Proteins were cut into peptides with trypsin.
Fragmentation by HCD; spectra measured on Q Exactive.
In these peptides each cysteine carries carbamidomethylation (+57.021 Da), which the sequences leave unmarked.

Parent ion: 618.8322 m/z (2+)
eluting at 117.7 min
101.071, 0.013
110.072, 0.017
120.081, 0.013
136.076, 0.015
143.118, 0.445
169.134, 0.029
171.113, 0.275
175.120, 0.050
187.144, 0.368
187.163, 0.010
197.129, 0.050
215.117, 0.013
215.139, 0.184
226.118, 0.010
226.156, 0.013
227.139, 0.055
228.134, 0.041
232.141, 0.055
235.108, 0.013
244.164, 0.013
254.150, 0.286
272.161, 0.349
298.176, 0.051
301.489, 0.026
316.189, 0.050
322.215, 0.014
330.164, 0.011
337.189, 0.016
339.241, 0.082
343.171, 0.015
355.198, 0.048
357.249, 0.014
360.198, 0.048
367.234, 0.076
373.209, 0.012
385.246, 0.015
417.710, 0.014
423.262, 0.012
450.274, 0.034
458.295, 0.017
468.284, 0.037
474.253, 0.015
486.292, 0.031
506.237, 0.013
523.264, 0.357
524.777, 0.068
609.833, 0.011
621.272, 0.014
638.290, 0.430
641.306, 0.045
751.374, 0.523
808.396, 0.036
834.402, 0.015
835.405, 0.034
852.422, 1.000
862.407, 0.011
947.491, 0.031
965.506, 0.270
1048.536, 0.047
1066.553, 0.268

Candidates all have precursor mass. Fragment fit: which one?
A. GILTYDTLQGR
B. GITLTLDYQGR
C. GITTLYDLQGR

B, i.e. GITLTLDYQGR.

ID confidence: 99%
Peak assignments: immonium Q at 101.071, immonium Y at 136.076, a2 at 143.118, b2 at 171.113, y1 at 175.120, int IT-CO at 187.144, int IT-H2O at 197.129, y2-NH3 at 215.117, int IT at 215.139, y2 at 232.141, a3 at 244.164, b3-H2O at 254.150, b3 at 272.161, int TLT-H2O at 298.176, int TLT at 316.189, int TLD at 330.164, y3-NH3 at 343.171, a4 at 357.249, y3 at 360.198, b4-H2O at 367.234, b4 at 385.246, y7-H2O²⁺ at 417.710, a5 at 458.295, b5-H2O at 468.284, y8-H2O²⁺ at 474.253, b5 at 486.292, y4-NH3 at 506.237, y4 at 523.264, y9-H2O²⁺ at 524.777, p-H2O²⁺ at 609.833, y5 at 638.290, y6 at 751.374, y7 at 852.422, y8-H2O at 947.491, y8 at 965.506, y9-H2O at 1048.536, y9 at 1066.553